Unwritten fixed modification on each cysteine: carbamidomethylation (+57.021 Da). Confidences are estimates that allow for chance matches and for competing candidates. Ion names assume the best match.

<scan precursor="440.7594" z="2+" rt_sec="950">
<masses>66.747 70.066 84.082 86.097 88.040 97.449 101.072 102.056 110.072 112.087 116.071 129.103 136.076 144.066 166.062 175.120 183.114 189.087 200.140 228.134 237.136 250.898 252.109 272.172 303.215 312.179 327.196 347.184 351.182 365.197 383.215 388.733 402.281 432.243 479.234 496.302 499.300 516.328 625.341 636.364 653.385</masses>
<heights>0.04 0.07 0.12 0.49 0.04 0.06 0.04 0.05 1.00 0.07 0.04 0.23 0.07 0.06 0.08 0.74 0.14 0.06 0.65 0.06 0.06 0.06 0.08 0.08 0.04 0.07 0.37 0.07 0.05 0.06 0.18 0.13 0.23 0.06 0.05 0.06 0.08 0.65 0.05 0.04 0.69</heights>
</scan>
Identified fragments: imm(H) at 110.072 | y1 at 175.120 | y5 at 653.385 | a2 at 200.140 | y4 at 516.328 | imm(L/I) at 86.097 | y5++ at 327.196 | y3 at 402.281 | imm(K-NH3) at 84.082 | y4-NH3 at 499.300 | internal-HN at 252.109 | b3-H2O at 347.184 | imm(R-NH3) at 112.087 | p-NH3++ at 432.243 | b3 at 365.197 | b2 at 228.134 | b4 at 479.234 | y5-NH3 at 636.364 | y2 at 303.215
Sequences that fit:
- NLHNVKR (almost certain)
PTMs: none | Calculated mass: 879.5039 Da | Explained intensity: 76% | Bond coverage: 5 of 6 | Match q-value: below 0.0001 | Protein match: DmX-like protein 2 (Dmxl2, Q8BPN8) | Species: Mus musculus | Observed mass: 879.504 Da | Residues the ladder does not order: N1-L2

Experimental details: organism=Mus musculus. Sample details: material: whole brain lysate immunoprecipitate; treatment: control IgG IP; extract: gel plug in-gel tryptic digest. enzyme=trypsin. MS used: Q Exactive Plus.